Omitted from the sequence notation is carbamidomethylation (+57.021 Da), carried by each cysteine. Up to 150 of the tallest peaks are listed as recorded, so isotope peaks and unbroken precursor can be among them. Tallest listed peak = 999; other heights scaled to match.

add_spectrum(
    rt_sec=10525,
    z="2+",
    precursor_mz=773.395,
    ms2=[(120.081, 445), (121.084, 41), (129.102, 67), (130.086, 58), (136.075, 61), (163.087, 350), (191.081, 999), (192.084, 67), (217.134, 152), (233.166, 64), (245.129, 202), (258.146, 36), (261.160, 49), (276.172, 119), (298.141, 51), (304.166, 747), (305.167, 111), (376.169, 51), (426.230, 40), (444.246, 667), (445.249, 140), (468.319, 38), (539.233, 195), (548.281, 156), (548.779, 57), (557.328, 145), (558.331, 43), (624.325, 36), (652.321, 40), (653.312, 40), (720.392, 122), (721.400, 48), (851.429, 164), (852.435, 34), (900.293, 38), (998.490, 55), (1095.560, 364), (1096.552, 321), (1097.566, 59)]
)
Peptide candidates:
#1 (carb)-FIFPFMYLPAEK - 90%
Mods: carbamylation on the N-terminus; Molecular formula: C78H108N14O17S; Monoisotopic mass: 1544.7738 Da; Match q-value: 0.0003; Protein's organism: Nematostella vectensis
Interpreted peaks:
444.246: y4
557.328: y5
720.392: y6
851.429: y7
998.490: y8
1095.560: y9
191.081: b1
304.166: b2
548.281: b4
129.102: y1-H2O
130.086: y1-NH3
258.146: y2-H2O
426.230: y4-H2O
163.087: a1
276.172: a2
217.134: int FP-CO
233.166: int IF-CO
245.129: int FP
261.160: int IF
298.141: int PAE
376.169: int PFM
539.233: int PFMY
120.081: imm. F
136.075: imm. Y
121.084: imm. F iso1
192.084: b1 iso1
305.167: b2 iso1
445.249: y4 iso1
558.331: y5 iso1
721.400: y6 iso1
852.435: y7 iso1

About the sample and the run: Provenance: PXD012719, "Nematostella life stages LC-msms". organism=Nematostella vectensis. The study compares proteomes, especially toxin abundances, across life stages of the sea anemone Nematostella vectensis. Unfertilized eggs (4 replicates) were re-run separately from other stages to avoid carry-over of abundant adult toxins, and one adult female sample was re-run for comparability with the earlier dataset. The digestion used trypsin. Acquisition details: instrument Q Exactive, fragmentation HCD.